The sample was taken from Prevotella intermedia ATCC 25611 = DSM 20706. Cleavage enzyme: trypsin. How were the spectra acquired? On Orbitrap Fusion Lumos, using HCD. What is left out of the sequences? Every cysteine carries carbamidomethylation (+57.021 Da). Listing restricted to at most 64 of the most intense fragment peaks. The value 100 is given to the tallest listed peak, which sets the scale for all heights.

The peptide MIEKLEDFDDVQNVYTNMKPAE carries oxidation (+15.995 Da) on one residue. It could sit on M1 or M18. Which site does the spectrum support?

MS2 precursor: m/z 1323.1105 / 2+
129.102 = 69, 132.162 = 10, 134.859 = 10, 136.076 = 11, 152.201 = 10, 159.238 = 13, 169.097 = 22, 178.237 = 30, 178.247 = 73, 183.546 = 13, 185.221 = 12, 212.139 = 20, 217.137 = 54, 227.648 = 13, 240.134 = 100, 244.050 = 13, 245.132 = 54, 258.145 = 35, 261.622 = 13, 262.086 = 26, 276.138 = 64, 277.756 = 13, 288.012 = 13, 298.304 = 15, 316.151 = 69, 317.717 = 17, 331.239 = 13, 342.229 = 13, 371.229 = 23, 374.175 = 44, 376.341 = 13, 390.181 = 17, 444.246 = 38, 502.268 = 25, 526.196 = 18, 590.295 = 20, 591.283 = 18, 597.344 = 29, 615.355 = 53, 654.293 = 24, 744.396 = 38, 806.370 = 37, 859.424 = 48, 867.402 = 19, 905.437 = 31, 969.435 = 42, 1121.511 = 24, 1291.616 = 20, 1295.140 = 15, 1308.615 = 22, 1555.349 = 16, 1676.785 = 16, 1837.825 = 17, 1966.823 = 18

The fragment evidence, b2 at 245.132, b5 at 615.355 and b7 at 859.424, agrees with M18 but not with M1. The peptide is MIEKLEDFDDVQNVYTNM[Oxidation]KPAE; the site is M18.

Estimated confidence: 99%
Interpreted peaks: y3 at 316.151, a2 at 217.137, b2 at 245.132, b5 at 615.355, b7 at 859.424, b3 at 374.175, y8 at 969.435, y4 at 444.246, b6 at 744.396, y7 at 806.370, y8-CH4SO at 905.437, b5-H2O at 597.344, b4 at 502.268, b9 at 1121.511, internal IEK at 371.229, y5 at 591.283, internal YTNM[Oxidation] at 526.196, internal NM[Oxidation]K at 390.181, y16-CH4SO at 1837.825, b14 at 1676.785, immonium Y at 136.076